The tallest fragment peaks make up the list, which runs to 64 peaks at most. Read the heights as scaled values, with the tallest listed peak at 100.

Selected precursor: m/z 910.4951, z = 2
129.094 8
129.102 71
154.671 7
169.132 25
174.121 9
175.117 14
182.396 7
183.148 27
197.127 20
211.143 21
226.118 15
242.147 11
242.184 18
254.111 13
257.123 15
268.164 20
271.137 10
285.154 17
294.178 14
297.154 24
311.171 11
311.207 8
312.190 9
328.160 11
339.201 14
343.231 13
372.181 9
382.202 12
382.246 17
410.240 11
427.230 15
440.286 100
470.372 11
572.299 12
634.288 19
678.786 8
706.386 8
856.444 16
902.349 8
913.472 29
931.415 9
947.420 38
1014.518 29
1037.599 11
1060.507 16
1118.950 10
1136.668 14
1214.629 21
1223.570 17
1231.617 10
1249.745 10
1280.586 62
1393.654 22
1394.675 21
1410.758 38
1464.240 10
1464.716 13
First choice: AGAPLPVSLTGPNQDALAK (confidence 0.90)
PTMs: none
Calculated monoisotopic mass: 1818.9840 Da
Precursor error: -4.6 ppm
Share of listed intensity explained: 24%
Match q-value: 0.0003
Taxon: Nitrospira moscoviensis
Fragment ions: y1-H2O 129.102, y14 1410.758, y9 913.472, y10 1014.518, b4 297.154, y12 1214.629, a5 382.246, y8 856.444, b5 410.240

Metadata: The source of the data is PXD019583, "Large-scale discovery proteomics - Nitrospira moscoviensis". Origin (species): Nitrospira moscoviensis. Conditions of this sample: run type: fraction series; strain: M-1; genome: NZ_CP011801.1; material: cells; medium: NOB mineral salts medium with nitrite; setting: membrane bioreactor, steady state; extract: soluble protein fraction, high pH reversed-phase fractionated; fraction: high pH fraction 5. The sample was digested using trypsin. Instrument = Q Exactive.